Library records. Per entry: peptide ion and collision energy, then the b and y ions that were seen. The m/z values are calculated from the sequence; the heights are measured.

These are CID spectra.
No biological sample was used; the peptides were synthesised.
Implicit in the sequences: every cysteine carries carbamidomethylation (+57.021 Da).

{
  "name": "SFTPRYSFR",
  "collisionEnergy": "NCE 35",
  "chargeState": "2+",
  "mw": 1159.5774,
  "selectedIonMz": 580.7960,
  "m_z": [175.119, 235.108, 322.187, 336.155, 376.690, 409.219, 413.222, 433.208, 463.746, 537.280, 572.283, 589.309, 752.373, 825.437, 839.405, 926.484, 986.473],
  "i": [110, 170, 40, 100, 20, 90, 290, 120, 110, 70, 999, 40, 40, 50, 60, 30, 360],
  "ion": ["y1", "b2", "y2", "b3", "b6++", "y3", "y6++", "b4", "y7++", "y8++", "y4", "b5", "b6", "y6", "b7", "y7", "b8"]
}

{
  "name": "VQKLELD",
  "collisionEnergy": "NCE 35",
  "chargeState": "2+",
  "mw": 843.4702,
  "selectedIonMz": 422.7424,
  "m_z": [134.045, 228.134, 247.129, 299.682, 356.229, 373.208, 376.171, 469.313, 489.255, 598.356, 617.350, 711.440, 745.409],
  "i": [70, 320, 170, 30, 400, 90, 20, 40, 50, 200, 999, 190, 200],
  "ion": ["y1", "b2", "y2", "b5++", "b3", "y6++", "y3", "b4", "y4", "b5", "y5", "b6", "y6"]
}

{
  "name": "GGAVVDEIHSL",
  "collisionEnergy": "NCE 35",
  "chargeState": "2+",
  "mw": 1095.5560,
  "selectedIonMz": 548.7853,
  "m_z": [186.087, 219.134, 285.156, 356.193, 357.177, 384.224, 406.711, 439.722, 456.245, 469.277, 483.238, 491.764, 499.251, 520.275, 598.320, 628.294, 713.346, 741.378, 812.415, 878.437, 911.483, 965.469],
  "i": [90, 50, 370, 360, 60, 340, 10, 20, 150, 200, 180, 130, 120, 230, 140, 100, 869, 220, 999, 100, 120, 30],
  "ion": ["b3", "y2", "b4", "y3", "y6++", "b5", "y7++", "b9++", "y8++", "y4", "b10++", "y9++", "b6", "y10++", "y5", "b7", "y6", "b8", "y7", "b9", "y8", "b10"]
}

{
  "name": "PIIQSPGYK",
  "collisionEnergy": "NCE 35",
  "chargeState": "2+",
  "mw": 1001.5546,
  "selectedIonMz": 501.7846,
  "m_z": [211.144, 324.228, 396.716, 452.287, 453.258, 464.250, 539.319, 551.282, 679.341, 693.393, 792.425, 856.456, 905.509],
  "i": [270, 80, 30, 160, 30, 70, 20, 190, 280, 10, 999, 20, 80],
  "ion": ["b2", "b3", "y7++", "b4", "y8++", "y4", "b5", "y5", "y6", "b7", "y7", "b8", "y8"]
}

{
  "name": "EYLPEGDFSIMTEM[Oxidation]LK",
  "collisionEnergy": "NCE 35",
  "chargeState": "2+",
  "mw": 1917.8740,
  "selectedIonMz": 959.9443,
  "m_z": [293.113, 406.197, 407.232, 536.275, 637.323, 689.314, 757.349, 768.363, 804.341, 813.891, 881.447, 895.423, 951.409, 968.479, 1038.442, 1115.547, 1151.526, 1230.574, 1282.566, 1287.596, 1383.614, 1416.639, 1513.691],
  "i": [30, 30, 30, 20, 40, 20, 999, 120, 30, 230, 40, 20, 180, 30, 10, 80, 20, 20, 20, 70, 10, 20, 180],
  "ion": ["b2", "b3", "y3", "y4", "y5", "b6", "y13++", "y6", "b7", "y14++", "y7", "y15++", "b8", "y8", "b9", "y9", "b10", "y10", "b11", "y11", "b12", "y12", "y13"]
}

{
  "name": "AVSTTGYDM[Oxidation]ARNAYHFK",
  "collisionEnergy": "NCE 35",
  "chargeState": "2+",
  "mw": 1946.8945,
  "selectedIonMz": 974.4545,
  "m_z": [431.240, 594.303, 779.383, 795.352, 827.868, 845.886, 889.402, 901.402, 935.485, 938.936, 942.387, 1006.522, 1153.557, 1268.584, 1283.568, 1354.606, 1517.669, 1654.728],
  "i": [20, 20, 10, 20, 110, 10, 20, 120, 20, 30, 999, 10, 70, 10, 20, 20, 60, 30],
  "ion": ["y3", "y4", "y6", "b8", "b15++", "y14++", "y15++", "b16++", "y7", "y16++", "b9", "y8", "y9", "y10", "b12", "b13", "b14", "b15"]
}

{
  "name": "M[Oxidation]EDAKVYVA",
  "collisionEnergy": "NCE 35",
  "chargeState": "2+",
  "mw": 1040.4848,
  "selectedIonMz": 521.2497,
  "m_z": [189.123, 277.085, 352.187, 392.112, 427.192, 447.732, 451.255, 463.149, 476.726, 579.350, 591.244, 650.387, 690.313, 765.414, 853.376, 952.444],
  "i": [50, 40, 20, 40, 190, 10, 20, 480, 999, 30, 20, 30, 60, 100, 240, 50],
  "ion": ["y2", "b2", "y3", "b3", "b7++", "y8++", "y4", "b4", "b8++", "y5", "b5", "y6", "b6", "y7", "b7", "b8"]
}

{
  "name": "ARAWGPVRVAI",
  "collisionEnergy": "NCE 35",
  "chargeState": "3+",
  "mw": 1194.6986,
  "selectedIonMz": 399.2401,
  "m_z": [132.102, 203.139, 229.658, 243.135, 271.645, 299.183, 302.207, 320.172, 327.719, 356.229, 369.706, 447.756, 449.269, 458.309, 485.262, 497.291, 532.809, 542.283, 557.377, 654.430, 711.451],
  "i": [70, 30, 40, 30, 90, 10, 20, 150, 689, 410, 80, 90, 10, 110, 80, 140, 999, 310, 100, 80, 20],
  "ion": ["y1", "y2", "y4++", "b4++", "b5++", "b3", "y3", "b6++", "y6++", "y7++", "b7++", "b8++", "y8++", "y4", "b4", "b9++", "b10++", "b5", "y5", "y6", "y7"]
}

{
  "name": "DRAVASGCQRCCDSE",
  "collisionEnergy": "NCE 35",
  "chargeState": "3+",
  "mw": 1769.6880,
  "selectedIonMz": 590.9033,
  "m_z": [235.092, 329.169, 350.119, 409.185, 442.241, 473.214, 477.674, 510.150, 513.278, 551.265, 557.689, 600.310, 629.716, 631.280, 657.331, 665.234, 670.181, 711.295, 768.809, 812.325, 817.362, 826.282, 954.340],
  "i": [90, 10, 30, 40, 50, 50, 20, 50, 120, 410, 40, 40, 50, 170, 50, 50, 100, 500, 929, 999, 20, 40, 30],
  "ion": ["y2", "b7++", "y3", "b8++", "b4", "b9++", "y7++", "y4", "b5", "b10++", "y8++", "b6", "y10++", "b11++", "b7", "y11++", "y5", "b12++", "b13++", "b14++", "b8", "y6", "y7"]
}

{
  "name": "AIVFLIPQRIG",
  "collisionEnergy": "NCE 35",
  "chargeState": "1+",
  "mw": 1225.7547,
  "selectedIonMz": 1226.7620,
  "m_z": [431.265, 473.283, 544.349, 570.336, 657.433, 683.420, 796.504, 882.545, 943.572, 1038.646, 1042.641, 1151.730, 1155.725],
  "i": [200, 50, 310, 370, 100, 140, 120, 10, 110, 999, 80, 470, 10],
  "ion": ["b4", "y4", "b5", "y5", "b6", "y6", "y7", "b8", "y8", "b9", "y9", "b10", "y10"]
}